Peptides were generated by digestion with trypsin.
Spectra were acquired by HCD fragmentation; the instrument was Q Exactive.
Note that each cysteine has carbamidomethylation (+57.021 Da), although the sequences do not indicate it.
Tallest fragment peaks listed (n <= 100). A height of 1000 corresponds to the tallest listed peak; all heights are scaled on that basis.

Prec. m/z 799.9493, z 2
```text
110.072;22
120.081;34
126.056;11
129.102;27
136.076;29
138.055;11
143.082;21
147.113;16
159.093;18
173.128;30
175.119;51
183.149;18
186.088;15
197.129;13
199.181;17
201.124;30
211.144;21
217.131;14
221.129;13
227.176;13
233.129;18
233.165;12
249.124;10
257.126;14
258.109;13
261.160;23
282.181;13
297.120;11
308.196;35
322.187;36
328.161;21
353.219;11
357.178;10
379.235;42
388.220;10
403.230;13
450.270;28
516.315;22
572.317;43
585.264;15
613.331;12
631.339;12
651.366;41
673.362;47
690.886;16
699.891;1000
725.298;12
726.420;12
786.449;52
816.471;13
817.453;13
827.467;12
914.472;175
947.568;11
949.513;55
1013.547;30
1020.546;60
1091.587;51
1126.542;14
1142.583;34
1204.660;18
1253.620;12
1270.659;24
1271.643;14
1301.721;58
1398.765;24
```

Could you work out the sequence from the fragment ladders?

At charge 2+, a precursor m/z of 799.9493 gives a neutral mass of 1597.884 Da.

From the C-terminus, the y series, with water plus one proton (19.018) as its origin:
y1 175.119: +156.101 = R
y? 572.317: +397.198 = a stretch that the mass alone does not identify
y? 673.362: +101.045 = T
y? 786.449: +113.087 = L/I
y? 949.513: +163.064 = Y
y? 1020.546: +71.033 = A
y? 1091.587: +71.041 = A
y? 1204.660: +113.073 = L/I
y? 1301.721: +97.061 = P
y? 1398.765: +97.044 = P
Last y -> MH+ (whole peptide): 200.13 = a gap that could be L/I + S, or T + V

These singly charged ions give only part of the sequence: <200.13>PPLAAYLT<397.198>R. I and L are not distinguished.

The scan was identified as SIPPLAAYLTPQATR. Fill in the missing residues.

SI accounts for the 200.13 gap (calc. 200.116).
PQAT accounts for the 397.198 gap (calc. 397.196).
The peptide's calculated mass is 1597.883 Da.

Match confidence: 99%
Explained peaks: y1 (175.119), y5 (572.317), y6 (673.362), y7 (786.449), y8 (949.513), y9 (1020.546), y10 (1091.587), y11 (1204.660), y12 (1301.721), y12^2 (651.366), y13 (1398.765), y13^2 (699.891), b2 (201.124), y13-H2O^2 (690.886), a2 (173.128), internal-IP-CO (183.149), internal-IP (211.144), internal-PLA (282.181), internal-IPP (308.196), internal-PLAA (353.219), internal-PPLA (379.235), internal-PPLAA (450.270), internal-PPLAAY (613.331), immonium Y (136.076)
Probable second peptide in the scan: AAGQQEVPWDILDR/2 at m/z 799.40, with b2 (143.082), b4 (328.161), y3 (403.230), y4 (516.315), b6 (585.264), y5 (631.339), y7 (914.472), y8 (1013.547), y9 (1142.583)